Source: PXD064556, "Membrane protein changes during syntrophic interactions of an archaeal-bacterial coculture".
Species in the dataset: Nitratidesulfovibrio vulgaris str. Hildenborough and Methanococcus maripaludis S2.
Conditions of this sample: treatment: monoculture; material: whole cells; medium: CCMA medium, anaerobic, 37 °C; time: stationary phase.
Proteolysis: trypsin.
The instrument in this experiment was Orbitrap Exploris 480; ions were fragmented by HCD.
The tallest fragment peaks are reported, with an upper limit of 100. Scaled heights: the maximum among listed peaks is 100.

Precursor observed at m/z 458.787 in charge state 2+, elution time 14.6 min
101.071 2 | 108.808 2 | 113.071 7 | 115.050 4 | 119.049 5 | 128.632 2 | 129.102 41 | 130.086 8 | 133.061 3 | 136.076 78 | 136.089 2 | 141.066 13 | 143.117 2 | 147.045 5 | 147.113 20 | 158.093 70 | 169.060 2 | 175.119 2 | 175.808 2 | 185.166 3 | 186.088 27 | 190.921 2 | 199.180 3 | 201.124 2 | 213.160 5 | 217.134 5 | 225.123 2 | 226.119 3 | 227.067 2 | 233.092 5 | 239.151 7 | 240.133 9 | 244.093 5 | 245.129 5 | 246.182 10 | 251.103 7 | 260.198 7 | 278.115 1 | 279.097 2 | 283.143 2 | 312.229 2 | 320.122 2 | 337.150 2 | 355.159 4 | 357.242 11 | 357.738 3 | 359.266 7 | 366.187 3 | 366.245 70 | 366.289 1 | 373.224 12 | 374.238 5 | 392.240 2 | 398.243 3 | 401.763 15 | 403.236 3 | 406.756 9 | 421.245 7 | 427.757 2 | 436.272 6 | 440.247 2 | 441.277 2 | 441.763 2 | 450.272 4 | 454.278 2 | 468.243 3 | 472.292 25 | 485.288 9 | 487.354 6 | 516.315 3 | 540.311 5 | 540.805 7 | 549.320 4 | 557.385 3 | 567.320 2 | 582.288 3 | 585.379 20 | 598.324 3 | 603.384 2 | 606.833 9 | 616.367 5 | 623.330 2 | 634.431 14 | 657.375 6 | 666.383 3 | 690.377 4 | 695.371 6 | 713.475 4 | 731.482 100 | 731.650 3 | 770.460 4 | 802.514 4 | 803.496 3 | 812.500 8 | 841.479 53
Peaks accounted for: 147.113 y1 +K | 260.198 y2 +I | 359.266 y3 +V | 634.431 y5 +FK | 731.482 y6 +P | 366.245 y6++ | 802.514 y7 +A | 401.763 y7++ | 186.088 b2 +NA | 283.143 b3 +P | 657.375 b6 +FKV | 770.460 b7 +I | 129.102 y1-H2O | 130.086 y1-NH3 | 169.060 b2-NH3 | 158.093 a2 | 450.272 prec-NH3++ | 185.166 internal-VI-CO | 213.160 internal-VI | 217.134 internal-PF-CO | 245.129 internal-PF | 373.224 internal-PFK | 472.292 internal-PFKV | 585.379 internal-PFKVI
Sequence: NAPFKVIK, near certain
Mods: none | Elemental formula: C44H73N11O10 | Intensity explained: 53% | Bond coverage: 6 of 7 | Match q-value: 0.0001 | Observed mass: 915.559 Da | Residues the ladder does not order: F4-K5